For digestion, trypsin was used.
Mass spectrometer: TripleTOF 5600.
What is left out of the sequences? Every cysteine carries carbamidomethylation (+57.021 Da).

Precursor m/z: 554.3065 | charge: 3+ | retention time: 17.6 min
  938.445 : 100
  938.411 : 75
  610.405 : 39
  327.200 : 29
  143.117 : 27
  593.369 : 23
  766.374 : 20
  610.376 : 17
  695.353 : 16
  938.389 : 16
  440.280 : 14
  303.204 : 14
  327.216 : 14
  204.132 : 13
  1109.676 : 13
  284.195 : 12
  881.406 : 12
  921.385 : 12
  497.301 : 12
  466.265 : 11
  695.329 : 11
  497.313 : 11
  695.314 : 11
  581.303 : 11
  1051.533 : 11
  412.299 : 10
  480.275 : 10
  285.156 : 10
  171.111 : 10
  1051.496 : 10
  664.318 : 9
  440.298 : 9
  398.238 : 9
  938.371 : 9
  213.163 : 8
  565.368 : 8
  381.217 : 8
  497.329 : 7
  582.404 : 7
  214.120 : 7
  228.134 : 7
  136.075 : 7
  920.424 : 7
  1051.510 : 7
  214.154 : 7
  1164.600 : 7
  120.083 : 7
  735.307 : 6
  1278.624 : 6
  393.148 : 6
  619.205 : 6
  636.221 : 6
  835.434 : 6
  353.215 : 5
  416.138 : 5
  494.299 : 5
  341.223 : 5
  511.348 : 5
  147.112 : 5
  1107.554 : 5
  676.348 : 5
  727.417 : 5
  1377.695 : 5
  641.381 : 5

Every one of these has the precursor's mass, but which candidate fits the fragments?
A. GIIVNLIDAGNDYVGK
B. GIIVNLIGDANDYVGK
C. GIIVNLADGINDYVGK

Option B: GIIVNLIGDANDYVGK. Number of matched b and y ions: 14 for A, 16 for B and 13 for C.

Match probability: 99%
Assigned peaks:
ion	m/z
y9	938.411
int(IVN)	327.200
a2	143.117
b6-NH3	593.369
y7	766.374
y3	303.204
y2	204.132
b3	284.195
y8	881.406
y9-NH3	921.385
y4	466.265
y6	695.329
b5	497.313
y5	581.303
b5-NH3	480.275
b2	171.111
int(NLIG)	398.238
immonium Y	136.075
y9-H2O	920.424
y10	1051.510
y11	1164.600
y12	1278.624
int(DAND)	416.138
y1	147.112
y13	1377.695